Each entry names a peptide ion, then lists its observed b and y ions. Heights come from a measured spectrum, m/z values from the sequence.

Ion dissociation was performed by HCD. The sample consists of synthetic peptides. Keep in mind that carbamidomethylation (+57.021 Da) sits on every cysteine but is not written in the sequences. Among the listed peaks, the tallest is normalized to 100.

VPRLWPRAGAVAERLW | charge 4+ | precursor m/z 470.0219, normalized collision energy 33
205.10 6% y1,
318.18 1% y2,
353.23 1% b3,
474.28 5% y3,
517.31 5% b9++,
520.64 6% b14+++,
552.82 42% b10++,
560.99 2% y14+++,
593.34 100% y15+++,
602.36 13% b11++,
603.32 17% y4,
613.34 16% y11++,
637.88 2% b12++,
674.36 22% y5,
706.38 2% y12++,
762.93 2% y13++,
972.53 1% y9

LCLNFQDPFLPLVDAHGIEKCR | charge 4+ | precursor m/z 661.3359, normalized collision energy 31
175.12 13% y1,
274.12 10% b2,
387.21 5% b3,
450.23 3% y7++,
463.24 3% y3,
465.58 15% y12+++,
485.75 8% y8++,
501.25 7% b4,
543.26 3% y9++,
584.65 9% y15+++,
592.29 3% y4,
592.80 18% y10++,
648.32 7% b5,
649.34 10% y11++,
697.86 100% y12++,
705.37 3% y5,
754.41 12% y13++,
762.39 9% y6,
827.94 5% y14++,
876.47 14% y15++,
891.40 9% b7,
899.45 9% y7,
933.98 6% y16++,
970.49 6% y8,
1085.52 5% y9,
1135.52 8% b9

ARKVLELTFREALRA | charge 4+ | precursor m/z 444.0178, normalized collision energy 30
228.16 6% b4++,
284.70 10% b5++,
349.22 8% b6++,
356.24 17% b3,
358.21 4% y6++,
359.24 2% y3,
405.76 4% b7++,
430.28 4% y4,
431.75 17% y7++,
440.25 27% y11+++,
455.31 19% b4,
482.27 71% y8++,
538.81 96% y9++,
559.32 8% y5,
568.39 6% b5,
603.34 100% y10++,
659.88 31% y11++,
697.44 8% b6